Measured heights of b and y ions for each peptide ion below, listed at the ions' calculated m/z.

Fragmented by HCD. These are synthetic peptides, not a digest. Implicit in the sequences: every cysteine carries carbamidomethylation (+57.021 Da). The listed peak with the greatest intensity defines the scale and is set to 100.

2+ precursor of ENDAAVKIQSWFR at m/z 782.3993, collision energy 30
175.12	14	y1
244.09	7	b2
322.19	7	y2
359.12	18	b3
430.16	18	b4
482.77	11	y7++
501.19	32	b5
508.27	7	y3
532.31	7	y8++
567.82	7	y9++
595.30	21	y4
600.26	11	b6
603.34	32	y10++
660.86	18	y11++
717.88	14	y12++
723.36	50	y5
836.44	79	y6
841.44	11	b8
964.54	100	y7
969.50	4	b9
1063.60	50	y8
1134.64	39	y9
1205.68	7	y10
1320.71	11	y11

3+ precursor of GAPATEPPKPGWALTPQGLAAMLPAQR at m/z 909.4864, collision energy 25
175.12	3	y1
226.12	13	b3
297.16	5	b4
374.21	2	y3
398.20	7	b5
471.27	49	y4
527.25	24	b6
578.32	2	y11++
584.35	19	y5
626.85	100	y12++
630.82	5	b13++
677.37	11	y13++
687.36	5	b14++
715.39	29	y6
737.89	19	b15++
786.43	40	y7
849.45	2	b9
850.44	1	b17++
857.47	48	y8
862.47	2	y16++
878.95	7	b18++
935.50	7	b19++
939.51	2	y18++
970.55	9	y9
971.02	6	b20++
1003.55	3	y19++
1006.53	7	b21++
1027.57	24	y10
1052.08	2	y20++
1072.05	2	b22++
1100.61	49	y21++
1128.60	3	b23++
1155.63	5	y11
1165.13	6	y22++
1189.60	2	b12
1215.65	3	y23++
1252.68	85	y12
1260.64	6	b13
1353.73	8	y13
1373.72	11	b14
1466.81	2	y14
1474.77	40	b15

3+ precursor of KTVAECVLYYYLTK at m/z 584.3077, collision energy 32
147.11	9	y1
230.15	6	b2
248.16	26	y2
265.15	3	b5++
329.22	4	b3
345.17	9	b6++
361.24	23	y3
394.70	2	b7++
400.26	8	b4
425.72	4	y6++
482.26	3	y7++
524.31	31	y4
529.30	27	b5
687.37	58	y5
689.33	65	b6
788.40	71	b7
850.43	100	y6
901.48	23	b8
963.52	48	y7
1062.59	5	y8
1064.54	4	b9
1227.61	3	b10

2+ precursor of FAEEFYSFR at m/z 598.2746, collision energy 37
175.12	42	y1
219.11	90	b2
286.64	1	y4++
322.19	18	y2
348.16	15	b3
409.22	55	y3
477.20	7	b4
572.28	77	y4
719.35	100	y5
848.39	77	y6
977.44	100	y7
1048.47	55	y8